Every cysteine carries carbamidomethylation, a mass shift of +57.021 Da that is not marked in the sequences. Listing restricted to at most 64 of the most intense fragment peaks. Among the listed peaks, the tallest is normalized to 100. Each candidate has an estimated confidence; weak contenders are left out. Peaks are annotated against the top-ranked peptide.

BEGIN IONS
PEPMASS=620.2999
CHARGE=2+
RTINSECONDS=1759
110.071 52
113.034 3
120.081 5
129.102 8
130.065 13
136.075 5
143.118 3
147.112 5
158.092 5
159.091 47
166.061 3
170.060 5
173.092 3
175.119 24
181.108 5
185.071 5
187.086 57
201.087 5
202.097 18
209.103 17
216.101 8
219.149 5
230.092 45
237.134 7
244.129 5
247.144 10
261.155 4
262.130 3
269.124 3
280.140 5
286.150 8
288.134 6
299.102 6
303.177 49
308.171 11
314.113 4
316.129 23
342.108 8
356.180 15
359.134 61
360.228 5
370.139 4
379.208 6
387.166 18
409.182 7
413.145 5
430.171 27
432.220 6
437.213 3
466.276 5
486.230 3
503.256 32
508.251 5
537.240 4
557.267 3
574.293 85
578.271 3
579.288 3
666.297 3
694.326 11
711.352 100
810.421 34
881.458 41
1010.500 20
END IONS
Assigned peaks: y1 = 175.12 | y2 = 303.18 | y3 = 432.22 | y4 = 503.26 | y5 = 574.29 | y6 = 711.35 | y6++ = 356.18 | y7 = 810.42 | y8 = 881.46 | y9 = 1010.50 | b1 = 230.09 | b2 = 359.13 | b3 = 430.17 | b5 = 666.30 | y1-NH3 = 158.09 | y2-NH3 = 286.15 | y4-NH3 = 486.23 | y5-NH3 = 557.27 | y6-NH3 = 694.33 | a1 = 202.10 | int(EA-CO) = 173.09 | int(HA-CO) = 181.11 | int(EA) = 201.09 | int(HA) = 209.10 | int(VH) = 237.13 | int(HAA) = 280.14 | int(AVH) = 308.17 | int(AVHA) = 379.21 | int(HAAE) = 409.18 | int(EAVH) = 437.21 | immonium H = 110.07 | immonium W = 159.09
Rank 1: [Carbamyl]-WEAVHAAEQR
Probability: 99%
PTMs: carbamylation on the N-terminus | Molecular formula: C53H78N18O17 | Calculated monoisotopic mass: 1238.5792 Da | Precursor error: +4.8 ppm | Order not shown by the fragments: none

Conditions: The analysed material came from Homo sapiens. Experimental condition: clinical group: histologically normal; time: adult; material: CD4+ T cells; extract: basic reversed-phase peptide fractionation; method: basic reversed-phase fractionation, LTQ Orbitrap Velos; fraction: 19. The fragments were produced by HCD.